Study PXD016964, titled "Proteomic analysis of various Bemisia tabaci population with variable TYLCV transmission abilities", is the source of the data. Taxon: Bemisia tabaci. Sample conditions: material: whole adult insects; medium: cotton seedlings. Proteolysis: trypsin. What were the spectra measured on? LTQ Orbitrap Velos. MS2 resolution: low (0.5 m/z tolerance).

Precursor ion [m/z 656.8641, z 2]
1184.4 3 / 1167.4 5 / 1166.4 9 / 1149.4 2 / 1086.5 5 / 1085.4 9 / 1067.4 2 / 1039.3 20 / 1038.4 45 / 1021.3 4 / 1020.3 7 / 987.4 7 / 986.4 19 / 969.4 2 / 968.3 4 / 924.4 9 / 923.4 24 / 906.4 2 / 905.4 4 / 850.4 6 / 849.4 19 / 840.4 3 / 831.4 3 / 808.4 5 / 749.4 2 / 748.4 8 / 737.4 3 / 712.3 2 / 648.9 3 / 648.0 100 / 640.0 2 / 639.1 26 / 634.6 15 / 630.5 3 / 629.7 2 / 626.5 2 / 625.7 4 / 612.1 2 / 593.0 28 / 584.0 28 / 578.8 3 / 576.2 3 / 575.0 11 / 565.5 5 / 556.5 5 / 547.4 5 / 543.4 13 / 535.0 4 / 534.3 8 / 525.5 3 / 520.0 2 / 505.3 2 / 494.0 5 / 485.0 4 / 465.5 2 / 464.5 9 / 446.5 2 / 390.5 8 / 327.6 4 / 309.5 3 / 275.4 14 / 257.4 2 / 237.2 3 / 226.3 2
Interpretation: KVVHTTAADDKK
Probability correct: 99%
Other contenders: none
Formula: C56H97N17O19
Theoretical neutral mass: 1311.7147 Da
Bonds covered: 10 of 11
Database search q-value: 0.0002
Precursor neutral mass: 1311.714 Da
Fragment assignments:
275.4,y2
464.5,b4
465.5,b4 isotope
494.0,y9(2+)
505.3,y4
534.3,y10-18(2+)
543.4,y10(2+)
547.4,b5-18
584.0,b11(2+) or y11-18(2+)
593.0,y11(2+)
648.0,prec-18(2+)
737.4,b7
748.4,y7
749.4,y7 isotope
808.4,b8
831.4,y8-18
849.4,y8
850.4,y8 isotope
905.4,b9-18
923.4,b9
924.4,b9 isotope
968.3,y9-18
986.4,y9
987.4,y9 isotope
1020.3,b10-18
1038.4,b10
1039.3,b10 isotope
1067.4,y10-18
1085.4,y10
1086.5,y10 isotope
1166.4,b11
1167.4,b11 isotope